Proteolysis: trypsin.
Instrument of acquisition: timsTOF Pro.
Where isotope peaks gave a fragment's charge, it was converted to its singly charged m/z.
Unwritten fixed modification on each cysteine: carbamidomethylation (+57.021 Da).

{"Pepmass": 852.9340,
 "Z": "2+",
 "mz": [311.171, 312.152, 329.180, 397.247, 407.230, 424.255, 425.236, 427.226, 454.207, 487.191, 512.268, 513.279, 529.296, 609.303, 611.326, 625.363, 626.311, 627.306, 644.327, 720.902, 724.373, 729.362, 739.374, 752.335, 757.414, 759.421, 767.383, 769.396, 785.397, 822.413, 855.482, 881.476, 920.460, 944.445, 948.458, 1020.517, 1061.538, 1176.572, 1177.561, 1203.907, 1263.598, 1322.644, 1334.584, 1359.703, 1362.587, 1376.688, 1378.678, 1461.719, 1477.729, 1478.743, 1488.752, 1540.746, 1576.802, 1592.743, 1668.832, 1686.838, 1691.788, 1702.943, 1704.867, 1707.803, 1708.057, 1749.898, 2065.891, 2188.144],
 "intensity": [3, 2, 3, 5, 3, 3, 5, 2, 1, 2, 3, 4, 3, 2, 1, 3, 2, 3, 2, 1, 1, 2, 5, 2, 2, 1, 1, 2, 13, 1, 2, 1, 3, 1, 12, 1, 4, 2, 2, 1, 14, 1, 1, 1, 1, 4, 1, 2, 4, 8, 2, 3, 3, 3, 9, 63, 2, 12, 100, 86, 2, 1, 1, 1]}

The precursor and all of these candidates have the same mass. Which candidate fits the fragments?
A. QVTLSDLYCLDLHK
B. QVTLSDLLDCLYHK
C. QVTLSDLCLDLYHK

A. Matched b and y ions per candidate: 15 for A, 12 for B and 12 for C.

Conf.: 99%
Fragment annotation: 311.171 is b3-H2O; 312.152 is b3-NH3; 329.180 is b3; 424.255 is b4-H2O; 425.236 is b4-NH3; 512.268 is b5-NH3; 529.296 is b5; 625.363 is y5; 626.311 is b6-H2O; 627.306 is b6-NH3; 644.327 is b6; 739.374 is y12²⁺; 757.414 is b7; 767.383 is y6-H2O; 785.397 is y6; 920.460 is b8; 948.458 is y7; 1061.538 is y8; 1176.572 is y9; 1263.598 is y10; 1376.688 is y11; 1477.729 is y12; 1540.746 is b13-H2O; 1576.802 is y13; 1704.867 is parent